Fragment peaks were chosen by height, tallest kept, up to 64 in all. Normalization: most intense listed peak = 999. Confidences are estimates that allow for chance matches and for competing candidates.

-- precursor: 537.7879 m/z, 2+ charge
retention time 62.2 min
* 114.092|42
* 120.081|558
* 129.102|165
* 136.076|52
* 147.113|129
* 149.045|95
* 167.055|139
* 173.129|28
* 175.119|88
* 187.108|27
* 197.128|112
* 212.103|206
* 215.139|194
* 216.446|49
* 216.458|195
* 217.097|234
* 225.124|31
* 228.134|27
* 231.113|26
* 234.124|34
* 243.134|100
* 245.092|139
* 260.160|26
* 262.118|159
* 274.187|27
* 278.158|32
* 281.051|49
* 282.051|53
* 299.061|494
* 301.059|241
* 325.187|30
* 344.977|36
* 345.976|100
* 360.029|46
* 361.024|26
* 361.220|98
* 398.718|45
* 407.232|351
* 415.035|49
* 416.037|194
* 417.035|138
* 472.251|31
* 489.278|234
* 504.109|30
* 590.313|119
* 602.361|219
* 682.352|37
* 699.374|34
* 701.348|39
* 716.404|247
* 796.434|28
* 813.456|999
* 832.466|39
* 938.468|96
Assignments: 120.081 -> immonium F | 175.119 -> y1+ | 187.108 -> internal SV | 212.103 -> internal NP | 228.134 -> internal NI | 234.124 -> a2+ | 245.092 -> b2-NH3+ | 262.118 -> b2+ | 274.187 -> y2+ | 325.187 -> internal PNI | 361.220 -> y3+ | 398.718 -> y7-NH3++ | 407.232 -> y7++ | 472.251 -> y4-NH3+ | 489.278 -> y4+ | 602.361 -> y5+ | 699.374 -> y6-NH3+ | 716.404 -> y6+ | 796.434 -> y7-NH3+ | 813.456 -> y7+
Candidates:
1. FNPNIQSVR (0.99)
Elemental formula: C47H75N15O14
Monoisotopic mass: 1073.5618 Da
Bonds covered: 7 of 8
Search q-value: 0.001
Observed mass: 1073.561 Da
Stretches of unproven order: F1-N2

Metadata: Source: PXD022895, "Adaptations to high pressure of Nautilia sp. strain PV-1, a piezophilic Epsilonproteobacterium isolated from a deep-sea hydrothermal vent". The analysed material came from Nautilia sp. PV-1. Cells lysed in Laemmli buffer with sonication and urea, SDS-PAGE gel bands trypsin-digested, peptides desalted on a precolumn and separated on a 75 µm nano column; label-free spectral counting on Q Exactive HF with nanoelectrospray. Recorded for this sample: strain: PV-1; material: cells; genome: NZ_CP026530. Proteins were subjected to digestion with trypsin. Tandem mass spectra were obtained on Q Exactive HF.